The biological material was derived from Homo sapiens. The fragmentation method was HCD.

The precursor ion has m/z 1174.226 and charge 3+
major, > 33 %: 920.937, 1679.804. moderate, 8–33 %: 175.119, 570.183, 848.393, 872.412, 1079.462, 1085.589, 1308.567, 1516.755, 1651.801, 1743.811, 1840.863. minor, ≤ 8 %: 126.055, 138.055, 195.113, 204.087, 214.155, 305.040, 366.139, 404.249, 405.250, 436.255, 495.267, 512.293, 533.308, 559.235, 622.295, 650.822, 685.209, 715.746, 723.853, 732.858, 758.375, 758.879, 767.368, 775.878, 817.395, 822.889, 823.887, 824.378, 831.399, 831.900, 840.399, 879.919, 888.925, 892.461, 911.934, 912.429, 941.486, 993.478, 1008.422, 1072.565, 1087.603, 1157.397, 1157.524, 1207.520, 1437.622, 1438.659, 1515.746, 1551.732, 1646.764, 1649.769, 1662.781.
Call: QLGGRPGPEGEGSLESQPPPLQTQAC[Carbamidomethyl]PESSC[Carbamidomethyl]LR as its M+1 isotope, 0.90
Molecular formula: C145H235N45O53S2
Matched intensity: 76%
Stretches of unproven order: Q1-R5, P6-E9, G10-E15, P20-Q22, P27-E28, S29-L32
Assigned peaks:
y1 175.12
y5 622.30
y7 848.39
y8 1008.42
y9 1079.46
y10 1207.52
y11 1308.57
y14 1646.76
y14++ 823.89
y15 1743.81
y15++ 872.41
y16 1840.86
y16++ 920.94
b5 512.29
b9 892.46
b15++ 732.86
b16 1551.73
b17 1679.80
b17++ 840.40
b18++ 888.93
y16-H2O++ 911.93
y16-NH3++ 912.43
b5-NH3 495.27
b15-H2O++ 723.85
b16-H2O++ 767.37
b17-NH3 1662.78
b17-H2O++ 831.40
b18-H2O++ 879.92
a2 214.16
a17 1651.80
int PP 195.11
int PPPL 405.25
int PPLQ 436.26
int PPPLQ 533.31
b17-H2O++ 13C 831.90